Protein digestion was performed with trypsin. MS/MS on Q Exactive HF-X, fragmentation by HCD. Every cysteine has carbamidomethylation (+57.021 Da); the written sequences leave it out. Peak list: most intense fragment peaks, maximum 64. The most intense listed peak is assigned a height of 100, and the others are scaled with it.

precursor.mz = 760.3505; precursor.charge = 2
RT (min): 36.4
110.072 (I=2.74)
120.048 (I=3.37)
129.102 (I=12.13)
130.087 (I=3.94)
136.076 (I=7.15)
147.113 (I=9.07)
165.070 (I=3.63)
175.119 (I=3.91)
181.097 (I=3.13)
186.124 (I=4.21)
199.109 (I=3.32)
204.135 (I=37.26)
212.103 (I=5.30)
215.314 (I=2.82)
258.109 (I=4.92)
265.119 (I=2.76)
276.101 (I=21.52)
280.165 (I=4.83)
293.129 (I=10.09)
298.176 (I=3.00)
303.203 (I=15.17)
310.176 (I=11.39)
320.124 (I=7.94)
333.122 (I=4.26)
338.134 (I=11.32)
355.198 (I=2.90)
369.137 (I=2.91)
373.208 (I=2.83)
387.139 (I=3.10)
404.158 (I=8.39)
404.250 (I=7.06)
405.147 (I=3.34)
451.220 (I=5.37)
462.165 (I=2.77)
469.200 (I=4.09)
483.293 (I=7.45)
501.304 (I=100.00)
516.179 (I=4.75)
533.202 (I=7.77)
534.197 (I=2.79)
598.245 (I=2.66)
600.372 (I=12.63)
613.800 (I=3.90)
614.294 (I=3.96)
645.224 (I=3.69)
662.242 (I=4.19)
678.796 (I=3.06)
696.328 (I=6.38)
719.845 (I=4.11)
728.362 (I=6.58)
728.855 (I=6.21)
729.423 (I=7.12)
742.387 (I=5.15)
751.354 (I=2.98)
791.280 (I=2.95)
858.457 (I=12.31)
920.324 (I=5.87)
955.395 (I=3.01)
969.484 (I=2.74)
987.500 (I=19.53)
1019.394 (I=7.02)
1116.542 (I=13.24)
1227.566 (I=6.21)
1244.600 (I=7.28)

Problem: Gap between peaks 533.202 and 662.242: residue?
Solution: Subtraction gives 129.040, which matches the residue mass of glutamate (E) (129.043).

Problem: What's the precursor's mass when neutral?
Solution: 1518.686 Da, from (m/z − 1.00728) × 2.

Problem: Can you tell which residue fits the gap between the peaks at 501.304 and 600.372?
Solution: The two peaks differ by 99.068; this matches valine (V), residue mass 99.068.

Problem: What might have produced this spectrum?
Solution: AGM[+15.9949]QEEEEVPTVGK [0.99]

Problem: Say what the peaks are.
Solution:
y1-H2O: 129.102
y1-NH3: 130.087
y1: 147.113
internal-PT-H2O: 181.097
y2-H2O: 186.124
internal-PT: 199.109
y2: 204.135
b3-CH4SO: 212.103
internal-QE: 258.109
b3: 276.101
internal-VPT-H2O: 280.165
internal-VPT: 298.176
y3: 303.203
internal-GM[+15.9949]Q: 333.122
internal-PTVG: 355.198
b4: 404.158
y4: 404.250
internal-M[+15.9949]QE: 405.147
internal-GM[+15.9949]QE: 462.165
y5-H2O: 483.293
y5: 501.304
b5-NH3: 516.179
b5: 533.202
b6-CH4SO: 598.245
y6: 600.372
y11-H2O^2: 613.800
y11-NH3^2: 614.294
b6-NH3: 645.224
b6: 662.242
y12^2: 696.328
b7: 791.280
y8: 858.457
b8: 920.324
b9-CH4SO: 955.395
y9-H2O: 969.484
y9: 987.500
b9: 1019.394
y10: 1116.542
y11-NH3: 1227.566
y11: 1244.600

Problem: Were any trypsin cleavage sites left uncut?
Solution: Count: 0.

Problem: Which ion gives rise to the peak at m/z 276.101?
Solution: It is b3 at m/z 276.101: the first 3 residues (AGM), charge 1+.